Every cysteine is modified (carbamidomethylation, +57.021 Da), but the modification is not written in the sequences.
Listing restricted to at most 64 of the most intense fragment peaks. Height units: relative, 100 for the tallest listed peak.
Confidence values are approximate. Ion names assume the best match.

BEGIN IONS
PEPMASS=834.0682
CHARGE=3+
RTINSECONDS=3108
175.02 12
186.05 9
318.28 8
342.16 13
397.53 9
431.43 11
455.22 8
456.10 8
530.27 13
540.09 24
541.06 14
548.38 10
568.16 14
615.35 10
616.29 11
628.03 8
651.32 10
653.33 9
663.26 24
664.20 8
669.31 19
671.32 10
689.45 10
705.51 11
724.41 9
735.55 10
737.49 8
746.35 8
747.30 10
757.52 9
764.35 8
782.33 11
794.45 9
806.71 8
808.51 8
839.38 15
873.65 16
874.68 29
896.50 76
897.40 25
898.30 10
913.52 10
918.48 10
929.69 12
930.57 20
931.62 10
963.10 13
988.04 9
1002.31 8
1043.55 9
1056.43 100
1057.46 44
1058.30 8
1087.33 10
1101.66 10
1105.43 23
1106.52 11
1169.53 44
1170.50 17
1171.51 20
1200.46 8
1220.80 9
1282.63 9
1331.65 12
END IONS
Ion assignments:
mz,ion
175.02,y1
540.09,y4
669.31,y5
782.33,y6
839.38,y7
896.50,y8
1056.43,y9
1169.53,y10
1282.63,y11
548.38,b5
764.35,b7
1105.43,b10
1331.65,b12
689.45,y12-H2O 2+
530.27,b5-H2O
746.35,b7-H2O
897.40,y8 isotope
1057.46,y9 isotope
1106.52,b10 isotope
1170.50,y10 isotope
Match: LSFTVSEPEDLLLCGGLESYDR
How sure: near certain
Modified residues: only the fixed ones
Mass error: -0.5 ppm
Backbone bonds with an ion: 12 of 21
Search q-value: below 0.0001
Precursor neutral mass: 2499.183 Da

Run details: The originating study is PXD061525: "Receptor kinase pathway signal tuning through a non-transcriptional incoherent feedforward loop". The sample analysed here came from Arabidopsis thaliana. The sample: treatment: CLE45 peptide; material: roots; dose: 20 nM; time: 3 h treatment; extract: anti-GFP immunoprecipitate, gel lane 15-250 kDa. enzyme=trypsin. Mass spectrometer: Orbitrap Fusion. MS2 resolution: low (0.5 m/z tolerance).